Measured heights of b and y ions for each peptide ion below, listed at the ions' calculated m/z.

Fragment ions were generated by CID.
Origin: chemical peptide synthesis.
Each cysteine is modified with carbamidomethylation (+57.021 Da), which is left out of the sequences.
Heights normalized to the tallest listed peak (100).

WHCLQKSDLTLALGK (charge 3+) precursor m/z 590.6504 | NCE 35
204.134 7 y2
251.173 1 y5²⁺
299.134 1 b4²⁺
317.218 8 y3
324.146 48 b2
358.239 1 y7²⁺
363.163 1 b5²⁺
388.255 10 y4
415.753 1 y8²⁺
427.211 3 b6²⁺
459.269 4 y9²⁺
470.727 9 b7²⁺
484.176 13 b3
501.340 15 y5
523.316 19 y10²⁺
584.782 7 b9²⁺
587.346 1 y11²⁺
597.260 5 b4
602.387 31 y6
635.306 8 b10²⁺
643.888 15 y12²⁺
691.848 7 b11²⁺
715.471 42 y7
723.903 100 y13²⁺
725.319 31 b5
727.366 14 b12²⁺
783.909 9 b13²⁺
792.432 53 y14²⁺
812.419 10 b14²⁺
830.498 22 y8
853.414 8 b6
917.530 36 y9
940.446 1 b7
1045.625 5 y10
1055.473 1 b8
1168.557 1 b9
1173.684 1 y11
1269.604 1 b10
1382.688 1 b11
1446.798 1 y13
1453.726 1 b12

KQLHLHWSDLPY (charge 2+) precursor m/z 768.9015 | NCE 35
257.161 1 b2
279.134 48 y2
370.245 3 b3
379.227 3 b6²⁺
392.218 10 y3
459.211 1 y7²⁺
472.267 1 b7²⁺
507.245 6 y4
507.304 6 b4
573.296 10 b9²⁺
584.283 1 y9²⁺
594.277 2 y5
620.388 21 b5
629.838 52 b10²⁺
678.365 49 b11²⁺
704.854 5 y11²⁺
757.447 13 b6
780.356 3 y6
917.415 15 y7
943.526 14 b7
1030.499 9 y8
1030.558 9 b8
1145.585 25 b9
1167.558 6 y9
1258.669 100 b10
1280.642 4 y10
1355.722 1 b11
1408.701 1 y11

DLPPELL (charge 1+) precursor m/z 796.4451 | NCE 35
229.118 1 b2
245.186 1 y2
326.171 1 b3
374.229 1 y3
423.224 1 b4
471.281 2 y4
552.266 4 b5
568.334 100 y5
665.350 36 b6
681.418 3 y6

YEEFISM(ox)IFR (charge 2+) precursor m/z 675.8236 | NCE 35
293.113 45 b2
322.187 27 y2
335.173 1 y5²⁺
391.715 1 y6²⁺
422.156 30 b3
435.271 19 y3
465.249 1 y7²⁺
529.771 7 y8²⁺
569.224 33 b4
582.307 21 y4
594.292 1 y9²⁺
669.339 100 y5
682.308 5 b5
769.340 7 b6
782.423 62 y6
916.376 9 b7
929.491 54 y7
1029.460 20 b8
1058.534 72 y8
1176.528 14 b9
1187.577 2 y9

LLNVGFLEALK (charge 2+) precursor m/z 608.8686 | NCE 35
227.175 13 b2
260.197 2 y2
331.234 5 y3
341.218 21 b3
389.229 1 y7²⁺
438.763 1 y8²⁺
440.287 24 b4
460.277 12 y4
495.785 11 y9²⁺
497.308 6 b5
552.327 6 y10²⁺
573.361 12 y5
644.377 4 b6
720.429 16 y6
757.461 4 b7
777.451 100 y7
876.519 19 y8
886.503 3 b8
957.540 2 b9
990.562 61 y9
1070.625 7 b10
1103.646 2 y10

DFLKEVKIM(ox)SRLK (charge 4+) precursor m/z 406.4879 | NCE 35
139.438 1 y3³⁺
147.113 3 y1
217.460 3 y5³⁺
252.169 1 y4²⁺
255.155 1 y6³⁺
260.197 3 y2
263.103 7 b2
287.501 1 b7³⁺
297.853 2 y7³⁺
317.166 1 b5²⁺
325.195 3 b8³⁺
325.686 2 y5²⁺
330.876 100 y8³⁺
366.700 1 b6²⁺
373.890 3 y9³⁺
374.207 3 b9³⁺
376.187 3 b3
382.228 25 y6²⁺
416.588 14 y10³⁺
430.747 1 b7²⁺
446.276 9 y7²⁺
454.283 92 y11³⁺
487.289 6 b8²⁺
492.946 5 b12³⁺
495.810 9 y8²⁺
503.306 14 y12³⁺
503.330 14 y4
504.282 5 b4
560.331 16 y9²⁺
560.807 12 b9²⁺
604.323 1 b10²⁺
624.379 5 y10²⁺
633.324 12 b5
650.365 1 y5
680.921 1 y11²⁺
682.374 1 b11²⁺
732.393 1 b6
754.455 1 y12²⁺
763.449 1 y6

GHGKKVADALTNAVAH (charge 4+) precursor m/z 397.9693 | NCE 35
114.061 1 y2²⁺
156.077 24 y1
163.595 3 y3²⁺
190.606 1 b4²⁺
195.088 3 b2
199.113 9 y4²⁺
203.127 1 b6³⁺
226.806 42 b7³⁺
227.114 42 y2
252.109 1 b3
254.653 3 b5²⁺
256.135 25 y5²⁺
288.828 1 b9³⁺
306.659 17 y6²⁺
326.182 96 y3
326.522 96 b10³⁺
339.706 4 b7²⁺
360.205 38 b11³⁺
363.201 3 y7²⁺
380.204 28 b4
397.219 1 y4
403.891 1 y12³⁺
421.898 100 b13³⁺
432.738 13 b9²⁺
446.589 2 y13³⁺
456.233 1 y9²⁺
465.597 2 y14³⁺
478.600 8 b15³⁺
489.280 61 b10²⁺
491.751 4 y10²⁺
508.299 1 b5
511.262 28 y5
511.283 28 y15³⁺
539.804 32 b11²⁺
541.285 1 y11²⁺
596.825 68 b12²⁺
605.333 1 y12²⁺
612.310 13 y6
632.344 16 b13²⁺
669.380 1 y13²⁺
678.405 1 b7
697.891 1 y14²⁺
725.394 1 y7
864.469 1 b9
982.495 1 y10

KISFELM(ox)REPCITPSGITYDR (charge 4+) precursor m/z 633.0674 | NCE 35
227.108 1 y3²⁺
242.186 1 b2
277.632 4 y4²⁺
290.146 2 y2
303.168 1 b5²⁺
329.218 1 b3
334.174 1 y5²⁺
341.188 1 b8³⁺
362.685 1 y6²⁺
384.202 1 b9³⁺
406.201 1 y7²⁺
416.553 1 b10³⁺
433.228 1 b7²⁺
453.209 15 y3
454.727 58 y8²⁺
469.897 3 b11³⁺
476.287 1 b4
505.251 5 y9²⁺
507.592 6 b12³⁺
511.279 2 b8²⁺
541.274 99 b13³⁺
554.257 29 y4
555.607 10 y14³⁺
561.793 4 y10²⁺
573.625 2 b14³⁺
602.636 8 b15³⁺
604.619 2 y15³⁺
605.329 8 b5
621.643 13 b16³⁺
624.326 30 b10²⁺
642.313 2 y16³⁺
659.338 17 b17³⁺
667.341 6 y5
685.328 4 y17³⁺
690.335 3 y12²⁺
704.342 14 b11²⁺
718.413 2 b6
724.362 9 y6
734.350 4 y18³⁺
747.375 6 b19³⁺
760.884 33 b12²⁺
763.361 4 y19³⁺
785.717 2 b20³⁺
801.056 7 y20³⁺
811.394 100 y7
811.407 100 b13²⁺
865.449 1 b7
903.450 5 b15²⁺
906.424 1 y15²⁺
908.447 30 y8
931.961 32 b16²⁺
988.503 10 b17²⁺
1009.495 1 y9
1021.550 1 b8
1027.488 1 y17²⁺
1039.026 1 b18²⁺
1120.558 1 b19²⁺
1122.579 1 y10
1150.593 1 b9
1178.072 1 b20²⁺
1379.662 1 y12

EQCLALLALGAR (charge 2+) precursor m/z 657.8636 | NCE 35
246.156 9 y2
258.108 4 b2
303.178 57 y3
416.262 57 y4
418.139 2 b3
487.299 100 y5
529.313 8 y10²⁺
531.223 5 b4
593.342 2 y11²⁺
600.383 65 y6
602.260 11 b5
713.467 56 y7
715.344 11 b6
784.504 44 y8
828.428 15 b7
897.588 11 y9
899.466 15 b8
1012.550 23 b9
1057.619 17 y10
1069.571 7 b10
1140.608 6 b11

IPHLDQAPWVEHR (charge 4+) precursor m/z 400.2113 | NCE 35
147.745 1 y3³⁺
156.593 1 y2²⁺
175.119 1 y1
211.144 1 b2
221.114 1 y3²⁺
231.147 1 b4²⁺
242.794 1 y5³⁺
270.648 1 y4²⁺
275.145 3 y6³⁺
288.661 2 b5²⁺
298.824 1 y7³⁺
312.178 2 y2
341.510 1 y8³⁺
348.203 1 b3
352.690 1 b6²⁺
363.688 1 y5²⁺
379.853 2 y9³⁺
388.208 2 b7²⁺
412.214 13 y6²⁺
417.547 1 y10³⁺
436.735 1 b8²⁺
441.220 6 y3
447.733 4 y7²⁺
461.287 1 b4
463.234 4 y11³⁺
475.242 1 b12³⁺
495.585 100 y12³⁺
511.762 2 y8²⁺
529.775 3 b9²⁺
540.289 4 y4
569.275 1 y9²⁺
576.314 1 b5
579.309 1 b10²⁺
625.817 3 y10²⁺
643.830 1 b11²⁺
694.347 1 y11²⁺
704.373 1 b6
712.359 1 b12²⁺
726.368 1 y5
775.410 1 b7
823.421 1 y6
872.462 1 b8
894.458 1 y7
1058.542 1 b9

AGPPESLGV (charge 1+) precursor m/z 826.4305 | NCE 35
288.192 1 y3
323.171 1 b4
375.224 1 y4
452.214 8 b5
504.266 1 y5
539.246 7 b6
601.319 5 y6
652.330 73 b7
698.372 100 y7
709.352 17 b8
755.393 2 y8